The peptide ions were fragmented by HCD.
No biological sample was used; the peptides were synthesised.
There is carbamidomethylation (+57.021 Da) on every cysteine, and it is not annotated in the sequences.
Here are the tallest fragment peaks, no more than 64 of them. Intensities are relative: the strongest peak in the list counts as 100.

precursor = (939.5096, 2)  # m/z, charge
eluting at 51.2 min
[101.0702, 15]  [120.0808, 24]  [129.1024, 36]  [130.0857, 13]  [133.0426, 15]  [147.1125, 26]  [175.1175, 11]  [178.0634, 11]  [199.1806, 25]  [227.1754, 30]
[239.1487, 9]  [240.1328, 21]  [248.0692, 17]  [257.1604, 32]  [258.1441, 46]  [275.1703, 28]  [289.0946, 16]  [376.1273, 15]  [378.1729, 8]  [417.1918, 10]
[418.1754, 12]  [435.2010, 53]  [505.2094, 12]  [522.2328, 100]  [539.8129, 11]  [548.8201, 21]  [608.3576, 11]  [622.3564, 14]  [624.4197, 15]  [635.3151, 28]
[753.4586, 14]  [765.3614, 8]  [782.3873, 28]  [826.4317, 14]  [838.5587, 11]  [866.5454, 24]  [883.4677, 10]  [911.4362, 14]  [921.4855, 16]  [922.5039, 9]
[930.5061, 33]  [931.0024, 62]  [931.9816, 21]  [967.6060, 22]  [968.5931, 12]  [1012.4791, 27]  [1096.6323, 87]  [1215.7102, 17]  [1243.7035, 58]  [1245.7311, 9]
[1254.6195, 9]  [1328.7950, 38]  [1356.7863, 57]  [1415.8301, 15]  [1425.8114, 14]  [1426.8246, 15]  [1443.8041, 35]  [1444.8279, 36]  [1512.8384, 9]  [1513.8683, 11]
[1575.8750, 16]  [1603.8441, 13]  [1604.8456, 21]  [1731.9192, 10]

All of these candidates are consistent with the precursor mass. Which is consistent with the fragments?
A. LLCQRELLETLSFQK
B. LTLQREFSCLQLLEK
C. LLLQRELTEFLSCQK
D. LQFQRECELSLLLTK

Choice C, LLLQRELTEFLSCQK. Per candidate, the matched b and y ions number 8 for A, 2 for B, 23 for C and 2 for D.

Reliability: firm, 99%
Fragment assignments: 101.0702 -> imm(Q), 120.0808 -> imm(F), 129.1024 -> y1-H2O, 130.0857 -> y1-NH3, 133.0426 -> imm(C(cam)), 147.1125 -> y1, 199.1806 -> a2, 227.1754 -> b2, 248.0692 -> internal SC, 257.1604 -> y2-H2O, 258.1441 -> y2-NH3, 275.1703 -> y2, 289.0946 -> internal CQ, 376.1273 -> internal SCQ, 417.1918 -> y3-H2O, 418.1754 -> y3-NH3, 435.2010 -> y3, 505.2094 -> y4-NH3, 522.2328 -> y4, 539.8129 -> b9-H2O(2+), 548.8201 -> b9(2+), 622.3564 -> b10(2+), 624.4197 -> b5, 635.3151 -> y5, 753.4586 -> b6, 765.3614 -> y6-NH3, 782.3873 -> y6, 826.4317 -> y13(2+), 866.5454 -> b7, 911.4362 -> y7, 930.5061 -> prec-H2O(2+), 931.0024 -> prec-NH3(2+), 967.6060 -> b8, 1012.4791 -> y8, 1096.6323 -> b9, 1215.7102 -> a10, 1243.7035 -> b10, 1254.6195 -> y10, 1328.7950 -> a11, 1356.7863 -> b11, 1415.8301 -> a12, 1425.8114 -> b12-H2O, 1426.8246 -> b12-H2O isotope, 1443.8041 -> b12, 1603.8441 -> b13, 1604.8456 -> b13 isotope, 1731.9192 -> b14